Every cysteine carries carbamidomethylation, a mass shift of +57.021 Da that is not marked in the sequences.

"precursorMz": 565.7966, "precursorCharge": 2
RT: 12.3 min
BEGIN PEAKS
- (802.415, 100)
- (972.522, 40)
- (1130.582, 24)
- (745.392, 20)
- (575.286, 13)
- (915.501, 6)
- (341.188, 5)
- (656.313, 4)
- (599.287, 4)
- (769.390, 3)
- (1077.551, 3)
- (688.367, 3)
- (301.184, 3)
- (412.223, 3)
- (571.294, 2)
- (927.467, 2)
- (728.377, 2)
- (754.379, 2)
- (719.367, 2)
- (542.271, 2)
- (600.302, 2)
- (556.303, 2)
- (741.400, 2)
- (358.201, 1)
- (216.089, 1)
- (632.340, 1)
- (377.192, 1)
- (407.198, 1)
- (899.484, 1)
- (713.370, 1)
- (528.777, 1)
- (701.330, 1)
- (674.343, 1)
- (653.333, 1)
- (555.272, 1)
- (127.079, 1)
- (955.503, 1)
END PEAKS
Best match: SAGLGGLYAHGK, 99%
Modified residues: none | Calculated mass: 1129.5880 Da | Share of listed intensity explained: 84% | Bond coverage: 9 of 11 | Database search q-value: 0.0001 | Neutral mass: 1129.579 Da | Termini: one end was not made by the enzyme | Residues whose order the peaks leave open: S1-A2, G11-K12
Ion assignments: 341.19 -> y3, 412.22 -> y4, 575.29 -> y5, 688.37 -> y6, 745.39 -> y7, 802.42 -> y8, 915.50 -> y9, 972.52 -> y10, 556.30 -> b7, 719.37 -> b8, 927.47 -> b10, 728.38 -> y7-NH3, 955.50 -> y10-NH3, 1130.58 -> p

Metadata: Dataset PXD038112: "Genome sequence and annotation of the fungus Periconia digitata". Sample origin: Periconia digitata. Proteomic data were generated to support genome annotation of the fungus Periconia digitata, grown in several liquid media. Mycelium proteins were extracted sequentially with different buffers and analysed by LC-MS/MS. Sample details: strain: Y3 (CNCM I-4278); material: mycelium. Proteins were proteolysed with trypsin. The spectra were recorded on timsTOF Pro.